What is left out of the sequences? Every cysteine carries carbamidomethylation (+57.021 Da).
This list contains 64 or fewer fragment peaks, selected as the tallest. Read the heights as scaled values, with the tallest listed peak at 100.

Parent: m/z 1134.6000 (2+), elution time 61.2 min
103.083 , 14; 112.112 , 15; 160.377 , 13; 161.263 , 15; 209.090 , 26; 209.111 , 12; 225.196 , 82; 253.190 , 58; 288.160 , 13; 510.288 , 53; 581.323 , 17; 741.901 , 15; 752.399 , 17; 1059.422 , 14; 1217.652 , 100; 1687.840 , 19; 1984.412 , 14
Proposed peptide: (+26.02)-IIAEGANGPTTPEADKIFLER [tentative]
Observed mass: 2267.185 Da
Peak identities:
103.083 , 14 (?); 112.112 , 15 (a1); 160.377 , 13 (?); 161.263 , 15 (?); 209.090 , 26 (?); 209.111 , 12 (?); 225.196 , 82 (a2); 253.190 , 58 (b2); 288.160 , 13 (?); 510.288 , 53 (b5); 581.323 , 17 (b6); 741.901 , 15 (?); 752.399 , 17 (b8); 1059.422 , 14 (?); 1217.652 , 100 (y10); 1687.840 , 19 (y15); 1984.412 , 14 (?)

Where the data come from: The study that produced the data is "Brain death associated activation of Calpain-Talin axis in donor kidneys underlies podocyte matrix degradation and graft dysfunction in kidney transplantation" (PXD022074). organism=Homo sapiens. The protease here was trypsin. The experiment used Q Exactive HF as its mass spectrometer.